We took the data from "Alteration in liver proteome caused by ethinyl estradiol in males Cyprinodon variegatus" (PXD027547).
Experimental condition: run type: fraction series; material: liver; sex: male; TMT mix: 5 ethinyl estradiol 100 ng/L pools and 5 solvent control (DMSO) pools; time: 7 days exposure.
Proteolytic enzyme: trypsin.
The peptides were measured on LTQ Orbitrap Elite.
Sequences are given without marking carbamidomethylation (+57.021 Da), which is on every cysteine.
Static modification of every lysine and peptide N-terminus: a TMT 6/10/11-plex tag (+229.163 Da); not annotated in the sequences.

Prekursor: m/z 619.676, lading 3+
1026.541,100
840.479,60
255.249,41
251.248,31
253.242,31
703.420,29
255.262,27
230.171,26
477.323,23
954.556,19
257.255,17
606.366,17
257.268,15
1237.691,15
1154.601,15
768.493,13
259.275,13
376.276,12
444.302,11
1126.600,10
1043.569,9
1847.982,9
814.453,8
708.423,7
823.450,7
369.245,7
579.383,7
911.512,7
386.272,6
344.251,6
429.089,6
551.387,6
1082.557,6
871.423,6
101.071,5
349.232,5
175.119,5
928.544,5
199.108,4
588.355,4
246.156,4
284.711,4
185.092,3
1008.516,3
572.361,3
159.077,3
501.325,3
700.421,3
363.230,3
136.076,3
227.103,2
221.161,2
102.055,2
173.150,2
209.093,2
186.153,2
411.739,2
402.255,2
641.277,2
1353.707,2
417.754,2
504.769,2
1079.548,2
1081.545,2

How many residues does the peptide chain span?
The peptide has 12 residues.

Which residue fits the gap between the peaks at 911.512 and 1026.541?
With a residue mass of 115.027, aspartate (D) matches the gap of 115.029.

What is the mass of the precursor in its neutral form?
The calculation (m/z − 1.00728) × 3 returns 1856.006 Da.

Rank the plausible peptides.
RPLEDADQPETK (99%)

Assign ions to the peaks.
101.071 (Q immonium), 102.055 (E immonium), 199.108 (internal PE-CO), 209.093 (internal PE-H2O), 227.103 (internal PE), 230.171 (tag ion), 363.230 (b4²⁺), 376.276 (y1), 386.272 (b1), 411.739 (b5-H2O²⁺), 477.323 (y2), 504.769 (b7-H2O²⁺), 579.383 (b3-NH3), 588.355 (y3-H2O), 606.366 (y3), 641.277 (internal PLEDAD), 703.420 (y4), 708.423 (b4-NH3), 814.453 (y5-NH3), 823.450 (b5-NH3), 840.479 (b5), 911.512 (b6), 1026.541 (b7), 1126.600 (a8), 1154.601 (b8)